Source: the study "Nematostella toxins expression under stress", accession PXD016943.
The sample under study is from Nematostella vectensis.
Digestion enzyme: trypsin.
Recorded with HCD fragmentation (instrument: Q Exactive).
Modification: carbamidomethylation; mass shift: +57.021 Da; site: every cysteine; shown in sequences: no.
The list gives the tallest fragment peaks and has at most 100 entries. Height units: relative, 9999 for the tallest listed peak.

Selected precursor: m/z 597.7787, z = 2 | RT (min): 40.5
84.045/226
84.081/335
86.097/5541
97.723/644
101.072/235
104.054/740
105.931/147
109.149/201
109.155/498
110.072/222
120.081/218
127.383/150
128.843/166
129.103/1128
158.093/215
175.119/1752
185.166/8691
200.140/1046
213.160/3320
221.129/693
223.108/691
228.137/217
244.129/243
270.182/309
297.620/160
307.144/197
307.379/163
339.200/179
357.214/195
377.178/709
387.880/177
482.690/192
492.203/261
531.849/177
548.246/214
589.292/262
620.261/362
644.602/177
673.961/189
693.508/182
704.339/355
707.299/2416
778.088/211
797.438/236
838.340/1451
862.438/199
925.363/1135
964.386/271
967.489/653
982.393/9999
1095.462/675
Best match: VLGSMSQDSDR
Certainty: confident
Alternatives: n/a
Explained intensity: 80%
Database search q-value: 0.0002
Protein's organism: Nematostella vectensis
Observed mass: 1193.543 Da
Stretches of unproven order: S9-D10
Annotated peaks: y9 (982.393) | a2 (185.166) | immonium L/I (86.097) | b2 (213.160) | y6 (707.299) | y1 (175.119) | y7 (838.340) | y8 (925.363) | immonium M (104.054) | y3 (377.178) | y10 (1095.462) | y5 (620.261) | b3 (270.182) | y9-H2O (964.386) | y4 (492.203) | immonium Q (101.072) | immonium Q-NH3 (84.045) | y1-NH3 (158.093) | y10²⁺ (548.246) | b4 (357.214) | y9-H2O²⁺ (482.690) | b4-H2O (339.200)